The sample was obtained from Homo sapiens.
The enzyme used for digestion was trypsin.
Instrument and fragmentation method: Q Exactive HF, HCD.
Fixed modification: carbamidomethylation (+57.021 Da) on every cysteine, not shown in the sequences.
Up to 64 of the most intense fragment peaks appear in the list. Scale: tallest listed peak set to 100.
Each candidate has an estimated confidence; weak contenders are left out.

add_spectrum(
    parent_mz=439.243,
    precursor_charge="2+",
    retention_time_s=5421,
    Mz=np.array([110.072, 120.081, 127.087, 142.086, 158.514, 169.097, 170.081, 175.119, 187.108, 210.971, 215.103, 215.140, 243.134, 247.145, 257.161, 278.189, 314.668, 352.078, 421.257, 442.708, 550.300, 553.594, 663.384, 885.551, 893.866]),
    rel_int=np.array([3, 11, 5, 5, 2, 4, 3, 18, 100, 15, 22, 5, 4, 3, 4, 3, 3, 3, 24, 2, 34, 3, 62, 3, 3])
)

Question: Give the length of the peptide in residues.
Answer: Peptide length = 7 residues.

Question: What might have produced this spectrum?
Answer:
1. DVLEFVR, probability 95%

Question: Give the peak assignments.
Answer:
  187.108 a2
  663.384 y5
  550.300 y4
  421.257 y3
  215.103 b2
  175.119 y1
  120.081 immonium F
  215.140 int LE-CO
  257.161 y2-NH3
  243.134 int LE
  247.145 int FV